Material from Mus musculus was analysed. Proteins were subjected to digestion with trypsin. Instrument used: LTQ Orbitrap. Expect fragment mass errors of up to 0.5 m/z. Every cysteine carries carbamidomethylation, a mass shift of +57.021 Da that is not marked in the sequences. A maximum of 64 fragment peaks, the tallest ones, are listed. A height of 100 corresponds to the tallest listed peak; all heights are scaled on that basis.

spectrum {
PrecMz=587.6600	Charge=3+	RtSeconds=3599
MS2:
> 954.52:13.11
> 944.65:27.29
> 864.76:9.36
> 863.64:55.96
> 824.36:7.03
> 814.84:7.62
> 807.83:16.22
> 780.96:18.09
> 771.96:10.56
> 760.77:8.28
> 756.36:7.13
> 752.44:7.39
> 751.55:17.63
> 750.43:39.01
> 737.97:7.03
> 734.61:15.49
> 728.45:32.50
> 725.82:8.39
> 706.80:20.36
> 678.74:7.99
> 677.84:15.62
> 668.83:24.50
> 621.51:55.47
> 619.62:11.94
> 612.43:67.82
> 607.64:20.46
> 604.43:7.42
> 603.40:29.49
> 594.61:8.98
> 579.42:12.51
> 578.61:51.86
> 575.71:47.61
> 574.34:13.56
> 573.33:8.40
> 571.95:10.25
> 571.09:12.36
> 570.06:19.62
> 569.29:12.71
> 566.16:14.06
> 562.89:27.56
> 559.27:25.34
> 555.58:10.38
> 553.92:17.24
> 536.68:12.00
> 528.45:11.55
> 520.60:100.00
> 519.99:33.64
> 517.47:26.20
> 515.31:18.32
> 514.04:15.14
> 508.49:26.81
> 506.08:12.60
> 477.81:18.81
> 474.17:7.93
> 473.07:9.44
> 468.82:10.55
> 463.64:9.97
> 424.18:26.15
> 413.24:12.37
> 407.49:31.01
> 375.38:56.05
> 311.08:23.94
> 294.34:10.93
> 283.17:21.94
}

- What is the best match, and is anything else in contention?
  LSFQHDPETSVLILR[+6.0201], high, 99%

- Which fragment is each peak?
  y_4 = 520.60, b_11-18^2 = 612.43, b_11^2 = 621.51, b_6 = 728.45, y_3 = 407.49, y_9^2 = 517.47, y_6 = 706.80, b_8^2 = 477.81, y_7 = 807.83, b_13^2 = 734.61, b_8 = 954.52, y_5 = 619.62, b_9^2 = 528.45, y_2 = 294.34, y_8^2 or b_8-18^2 = 468.82

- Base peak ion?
  m/z 520.60 represents y_4, namely the last 4 residues (LILR), charge 1+.

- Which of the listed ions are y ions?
  y2, y3, y4, y5, y6, y7 and y9.